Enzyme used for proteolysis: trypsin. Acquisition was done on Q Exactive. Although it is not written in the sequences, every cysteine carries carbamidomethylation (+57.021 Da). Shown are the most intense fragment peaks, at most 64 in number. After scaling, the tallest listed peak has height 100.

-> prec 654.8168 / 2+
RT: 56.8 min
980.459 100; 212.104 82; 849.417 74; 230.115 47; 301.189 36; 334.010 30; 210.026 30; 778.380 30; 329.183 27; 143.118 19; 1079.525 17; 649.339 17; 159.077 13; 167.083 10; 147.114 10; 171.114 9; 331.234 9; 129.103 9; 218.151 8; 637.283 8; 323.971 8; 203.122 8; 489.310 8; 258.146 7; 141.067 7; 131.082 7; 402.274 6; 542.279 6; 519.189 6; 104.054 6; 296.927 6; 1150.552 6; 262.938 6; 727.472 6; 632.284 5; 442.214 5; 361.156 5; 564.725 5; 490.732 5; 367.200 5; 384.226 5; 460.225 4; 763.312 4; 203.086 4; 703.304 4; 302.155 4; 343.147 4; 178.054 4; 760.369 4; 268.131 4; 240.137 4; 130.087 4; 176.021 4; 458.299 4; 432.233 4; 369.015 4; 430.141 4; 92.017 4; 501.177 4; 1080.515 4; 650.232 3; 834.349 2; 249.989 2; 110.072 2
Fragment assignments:
y1: 147.11
y2: 218.15
y3: 331.23
y4: 402.27
y5: 489.31
y6: 649.34
y7: 778.38
y8: 849.42
y9: 980.46
y9++: 490.73
y10: 1079.53
b2: 159.08
b3: 230.12
b4: 329.18
b5: 460.23
y1-H2O: 129.10
y1-NH3: 130.09
y7-H2O: 760.37
b2-H2O: 141.07
b3-H2O: 212.10
b5-H2O: 442.21
a2: 131.08
a4: 301.19
a5: 432.23
internal-AV-CO: 143.12
internal-AV: 171.11
internal-MA: 203.09
internal-SAV-H2O: 240.14
internal-SAV: 258.15
internal-AVM: 302.16
imm M: 104.05
Putative peptide: ASAVMAECSALAK
Match probability: 99%
Formula: C53H93N15O19S2 | Matched intensity: 73% | Backbone bonds with an ion: 11 of 12 | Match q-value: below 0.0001 | Observed mass: 1307.619 Da